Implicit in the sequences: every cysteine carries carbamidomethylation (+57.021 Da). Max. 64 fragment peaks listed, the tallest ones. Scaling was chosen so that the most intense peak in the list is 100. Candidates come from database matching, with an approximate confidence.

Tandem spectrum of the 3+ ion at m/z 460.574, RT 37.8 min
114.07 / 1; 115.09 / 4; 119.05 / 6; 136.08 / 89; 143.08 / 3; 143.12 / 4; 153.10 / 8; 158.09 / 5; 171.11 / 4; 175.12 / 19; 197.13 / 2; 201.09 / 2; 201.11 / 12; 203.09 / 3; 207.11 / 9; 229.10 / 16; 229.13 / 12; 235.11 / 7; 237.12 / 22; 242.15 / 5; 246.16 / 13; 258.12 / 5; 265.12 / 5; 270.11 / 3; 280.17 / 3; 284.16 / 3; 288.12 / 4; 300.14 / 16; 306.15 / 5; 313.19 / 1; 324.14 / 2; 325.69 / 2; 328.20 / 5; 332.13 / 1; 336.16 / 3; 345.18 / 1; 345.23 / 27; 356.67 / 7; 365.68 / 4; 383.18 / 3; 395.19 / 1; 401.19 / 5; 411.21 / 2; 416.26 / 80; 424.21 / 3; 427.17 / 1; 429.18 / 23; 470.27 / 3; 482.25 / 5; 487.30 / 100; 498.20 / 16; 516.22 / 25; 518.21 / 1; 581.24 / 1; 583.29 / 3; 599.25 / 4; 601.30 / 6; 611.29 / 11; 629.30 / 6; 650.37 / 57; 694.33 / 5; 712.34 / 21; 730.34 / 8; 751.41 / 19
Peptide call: PMAESITYAAVAR
ID confidence: high, 99%
Also possible: n/a
Modified residues: none; Formula: C60H98N16O19S; Monoisotopic mass: 1378.6915 Da; Share of listed intensity explained: 90%; Protein's organism: Homo sapiens; Precursor neutral mass: 1378.700 Da
Fragment matches:
int AA-CO	115.09
imm(Y)	136.08
int AA	143.08
int AV-CO	143.12
y1-NH3	158.09
int AV	171.11
y1	175.12
int AE	201.09
a2	201.11
int MA	203.09
int YA-CO	207.11
b2	229.10
y2-NH3	229.13
int YA	235.11
int TY-CO	237.12
int AAV	242.15
y2	246.16
int TY	265.12
int AES-H2O	270.11
int AES	288.12
b3	300.14
int YAA	306.15
int AAVA	313.19
y6++	325.69
y3-NH3	328.20
int MAE	332.13
int TYA	336.16
y3	345.23
y4	416.26
b4	429.18
y5-NH3	470.27
y5	487.30
b5-H2O	498.20
b5	516.22
a6	601.30
b6-H2O	611.29
b6	629.30
y6	650.37
b7-H2O	712.34
b7	730.34
y7	751.41

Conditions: The sample analysed here came from Homo sapiens. The proteins were cleaved with trypsin. The technique used to fragment the peptides was HCD.